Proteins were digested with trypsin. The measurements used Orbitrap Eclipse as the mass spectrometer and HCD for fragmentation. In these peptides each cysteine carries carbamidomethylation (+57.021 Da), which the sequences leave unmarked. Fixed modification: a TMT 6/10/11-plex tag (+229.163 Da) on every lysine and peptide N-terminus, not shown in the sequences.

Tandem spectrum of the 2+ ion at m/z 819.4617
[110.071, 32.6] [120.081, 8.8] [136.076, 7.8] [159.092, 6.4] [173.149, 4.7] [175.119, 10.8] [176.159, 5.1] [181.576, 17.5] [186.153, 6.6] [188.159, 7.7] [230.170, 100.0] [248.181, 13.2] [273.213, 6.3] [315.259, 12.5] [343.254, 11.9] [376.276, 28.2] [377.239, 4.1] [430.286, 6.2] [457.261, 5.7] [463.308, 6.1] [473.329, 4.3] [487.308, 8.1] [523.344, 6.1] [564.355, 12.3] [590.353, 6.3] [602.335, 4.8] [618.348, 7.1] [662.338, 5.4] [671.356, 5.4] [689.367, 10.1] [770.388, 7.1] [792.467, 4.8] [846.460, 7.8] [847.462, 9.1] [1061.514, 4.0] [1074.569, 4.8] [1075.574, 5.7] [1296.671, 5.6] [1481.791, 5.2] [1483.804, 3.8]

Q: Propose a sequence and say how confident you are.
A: ISGMIDLDTSK, almost certain

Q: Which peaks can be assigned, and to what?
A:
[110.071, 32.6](none) [120.081, 8.8](none) [136.076, 7.8](none) [159.092, 6.4](none) [173.149, 4.7](none) [175.119, 10.8](none) [176.159, 5.1](none) [181.576, 17.5](none) [186.153, 6.6](none) [188.159, 7.7](none) [230.170, 100.0](cleaved tag) [248.181, 13.2](none) [273.213, 6.3](none) [315.259, 12.5](a1) [343.254, 11.9](b1) [376.276, 28.2](y1) [377.239, 4.1](none) [430.286, 6.2](b2) [457.261, 5.7](none) [463.308, 6.1](y2) [473.329, 4.3](none) [487.308, 8.1](b3) [523.344, 6.1](none) [564.355, 12.3](y3) [590.353, 6.3](a4) [602.335, 4.8](none) [618.348, 7.1](b4) [662.338, 5.4](none) [671.356, 5.4](none) [689.367, 10.1](none) [770.388, 7.1](none) [792.467, 4.8](y5) [846.460, 7.8](b6) [847.462, 9.1](none) [1061.514, 4.0](none) [1074.569, 4.8](b8) [1075.574, 5.7](b8+i) [1296.671, 5.6](none) [1481.791, 5.2](none) [1483.804, 3.8](none)